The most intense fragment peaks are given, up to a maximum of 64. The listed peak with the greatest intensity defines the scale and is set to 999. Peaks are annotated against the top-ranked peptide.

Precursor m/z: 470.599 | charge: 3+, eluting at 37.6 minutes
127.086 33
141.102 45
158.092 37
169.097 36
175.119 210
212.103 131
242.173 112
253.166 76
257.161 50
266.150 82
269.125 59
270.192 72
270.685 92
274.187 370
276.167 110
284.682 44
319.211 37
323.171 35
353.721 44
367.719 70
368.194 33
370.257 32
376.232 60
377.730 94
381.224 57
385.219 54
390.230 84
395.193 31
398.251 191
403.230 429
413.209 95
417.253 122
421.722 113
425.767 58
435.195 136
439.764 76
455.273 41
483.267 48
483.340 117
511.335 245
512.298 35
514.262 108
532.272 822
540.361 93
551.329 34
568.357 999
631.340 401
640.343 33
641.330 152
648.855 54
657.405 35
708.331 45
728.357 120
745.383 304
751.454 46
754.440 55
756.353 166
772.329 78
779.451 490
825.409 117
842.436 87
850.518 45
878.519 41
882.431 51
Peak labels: [(568.357, "b(5)"), (532.272, "y(4)"), (779.451, "b(7)"), (403.230, "y(3)"), (631.340, "y(5)"), (274.187, "y(2)"), (745.383, "y(6)"), (511.335, "b(4)"), (175.119, "y(1)"), (398.251, "b(3)"), (212.103, "internal-PN"), (728.357, "y(6)-NH3"), (825.409, "y(7)-NH3"), (483.340, "a(4)"), (421.722, "y(7)²⁺"), (276.167, "b(5)-NH3²⁺"), (514.262, "y(4)-H2O"), (413.209, "y(7)-NH3²⁺"), (540.361, "a(5)"), (842.436, "y(7)"), (390.230, "b(7)²⁺"), (439.764, "b(8)²⁺"), (253.166, "b(2)-NH3"), (270.192, "b(2)"), (269.125, "internal-GPN"), (381.224, "b(3)-NH3"), (648.855, "y(11)²⁺"), (385.219, "y(3)-H2O"), (882.431, "y(8)-NH3"), (257.161, "y(2)-NH3"), (751.454, "a(7)"), (284.682, "b(5)²⁺"), (878.519, "b(8)"), (455.273, "internal-RQLG"), (158.092, "y(1)-NH3"), (551.329, "b(5)-NH3"), (127.086, "b(2)-NH3²⁺"), (368.194, "internal-GPNV"), (640.343, "y(11)-NH3²⁺"), (370.257, "a(3)")]
ID: LRQLGPNVEEVR
P(correct): 99%
Mods: none
Formula: C60H104N20O19
Calculated mass: 1408.7787 Da
Explained intensity: 79%
Cleavages seen: 11 of 11

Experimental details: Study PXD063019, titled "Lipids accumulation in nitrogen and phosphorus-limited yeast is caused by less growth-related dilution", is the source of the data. Species in the dataset: Yarrowia lipolytica and Rhodotorula toruloides. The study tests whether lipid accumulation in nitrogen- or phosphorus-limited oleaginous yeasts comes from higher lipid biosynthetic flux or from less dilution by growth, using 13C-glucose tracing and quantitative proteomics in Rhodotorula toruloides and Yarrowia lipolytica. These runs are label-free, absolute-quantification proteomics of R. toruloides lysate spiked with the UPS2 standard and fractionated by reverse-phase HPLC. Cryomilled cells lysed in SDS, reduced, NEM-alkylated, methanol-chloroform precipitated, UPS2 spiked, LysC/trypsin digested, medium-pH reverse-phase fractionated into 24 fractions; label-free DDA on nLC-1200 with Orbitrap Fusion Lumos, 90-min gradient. The sample: strain: IFO0880; material: cells; method: label-free data-dependent acquisition, Orbitrap Fusion Lumos. Digestion was done with trypsin. How were the ions fragmented? By HCD.